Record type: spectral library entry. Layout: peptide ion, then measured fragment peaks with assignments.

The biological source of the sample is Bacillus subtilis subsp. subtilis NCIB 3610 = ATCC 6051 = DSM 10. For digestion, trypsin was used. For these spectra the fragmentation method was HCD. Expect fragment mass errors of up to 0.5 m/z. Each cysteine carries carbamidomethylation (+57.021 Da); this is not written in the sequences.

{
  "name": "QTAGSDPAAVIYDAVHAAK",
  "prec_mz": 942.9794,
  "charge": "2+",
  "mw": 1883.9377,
  "mass": [202.2, 207.1, 209.1, 212.1, 213.1, 230.2, 235.1, 238.1, 240.1, 242.0, 266.1, 283.1, 284.1, 289.3, 301.2, 308.2, 311.2, 313.1, 331.2, 339.2, 341.3, 355.1, 358.2, 408.2, 409.1, 410.2, 416.2, 426.2, 427.1, 428.1, 450.3, 452.1, 507.0, 524.1, 525.1, 542.2, 543.2, 560.4, 596.1, 632.4, 662.2, 663.2, 711.2, 728.1, 770.3, 781.3, 782.3, 816.2, 834.3, 874.3, 875.4, 900.4, 915.4, 925.2, 934.2, 987.5, 988.6, 1011.5, 1020.3, 1086.5, 1087.5, 1108.5, 1157.6, 1158.5],
  "intensity": [15, 23, 24, 40, 17, 60, 21, 17, 42, 23, 32, 21, 37, 31, 16, 18, 23, 29, 28, 34, 70, 16, 17, 16, 19, 28, 16, 95, 27, 26, 15, 24, 19, 29, 60, 100, 34, 28, 42, 18, 17, 20, 52, 23, 17, 16, 16, 18, 25, 74, 17, 16, 17, 19, 78, 84, 20, 17, 23, 54, 24, 21, 46, 24],
  "assignment": ["a2", "", "", "b2-H2O", "", "b2", "", "", "", "", "", "b3-H2O", "b3-NH3", "y3", "b3", "", "", "", "", "", "", "", "b4", "y4-H2O", "y4-NH3", "", "", "y4", "", "", "", "", "", "", "y5", "b6-H2O", "b6-H2O iso1", "b6", "y6", "", "", "", "y7", "b8", "", "b9-H2O", "", "", "", "y8", "y8 iso1", "", "", "", "precursor-H2O(2+)", "y9", "y9 iso1", "b11", "", "y10", "y10 iso1", "", "y11", "y11 iso1"]
}
Est. probability: 0.99

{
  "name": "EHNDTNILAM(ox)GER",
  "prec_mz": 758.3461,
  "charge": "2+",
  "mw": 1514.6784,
  "mass": [221.1, 226.1, 231.2, 239.2, 246.3, 249.1, 250.1, 252.1, 266.0, 267.1, 268.1, 288.2, 332.1, 350.1, 361.1, 363.2, 364.2, 381.1, 409.2, 427.1, 444.2, 478.1, 479.1, 485.1, 495.1, 508.2, 510.2, 513.2, 515.1, 516.1, 576.1, 579.2, 612.2, 628.2, 629.2, 630.2, 662.0, 676.0, 677.2, 692.4, 693.4, 694.4, 708.6, 711.2, 714.3, 717.3, 726.3, 740.2, 741.2, 749.8, 789.3, 806.2, 855.2, 856.4, 919.4, 956.3, 957.4, 1020.6, 1071.5, 1072.4, 1135.6, 1168.5, 1185.5, 1186.6],
  "intensity": [53, 7, 8, 11, 9, 93, 30, 8, 11, 100, 8, 14, 16, 9, 23, 26, 10, 16, 8, 8, 15, 19, 10, 7, 17, 13, 9, 10, 31, 8, 7, 28, 10, 40, 12, 9, 9, 15, 7, 24, 39, 12, 20, 8, 8, 9, 7, 21, 38, 17, 8, 14, 22, 8, 15, 27, 13, 11, 20, 18, 12, 11, 75, 32],
  "assignment": ["", "", "", "a2", "", "b2-H2O", "", "", "", "b2", "", "", "", "", "y3", "b3-H2O", "", "b3", "", "", "", "b4-H2O", "", "", "", "y4", "", "", "", "", "", "y5 or b5-H2O", "", "", "", "", "", "", "", "y6", "", "", "", "b6", "", "", "", "", "", "", "", "b7-H2O", "", "", "y8 or b8-H2O", "", "", "y9", "", "", "y10", "", "", ""]
}
Est. probability: 0.99

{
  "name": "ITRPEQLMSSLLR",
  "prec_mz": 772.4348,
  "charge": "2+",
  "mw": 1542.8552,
  "mass": [201.1, 215.1, 226.2, 227.1, 233.0, 242.1, 243.0, 244.1, 249.1, 258.1, 262.1, 270.2, 271.1, 272.1, 276.3, 277.2, 282.1, 285.2, 288.1, 329.2, 355.1, 363.3, 371.2, 372.2, 383.2, 385.4, 397.2, 401.1, 414.1, 415.1, 419.8, 470.2, 474.1, 497.1, 521.1, 551.0, 555.1, 569.3, 597.2, 598.2, 635.8, 639.1, 641.3, 656.6, 678.1, 706.2, 709.4, 725.3, 750.4, 754.2, 755.1, 763.4, 764.2, 819.5, 906.4, 947.3, 948.2, 1049.7, 1143.4, 1155.7, 1156.5, 1173.5, 1174.6, 1176.6],
  "intensity": [16, 18, 16, 19, 14, 13, 19, 17, 20, 17, 16, 16, 17, 14, 13, 21, 13, 13, 13, 13, 18, 17, 45, 17, 15, 15, 15, 16, 17, 15, 13, 14, 13, 15, 14, 14, 13, 13, 23, 13, 14, 14, 13, 14, 14, 24, 13, 15, 31, 33, 23, 54, 40, 14, 13, 17, 14, 15, 23, 13, 13, 100, 30, 18],
  "assignment": ["", "b2", "", "", "", "", "", "", "", "", "", "y2-H2O", "y2-NH3", "", "", "", "", "", "y2", "", "", "", "b3", "", "y3-H2O", "", "", "y3", "", "", "", "y4-H2O", "", "", "", "", "", "a5", "b5", "", "", "", "", "", "", "y6", "", "b6", "", "", "", "precursor-H2O(2+)", "", "y7", "", "y8", "", "", "b10", "", "y10-NH3", "y10", "y10 iso1", ""]
}
Est. probability: 0.99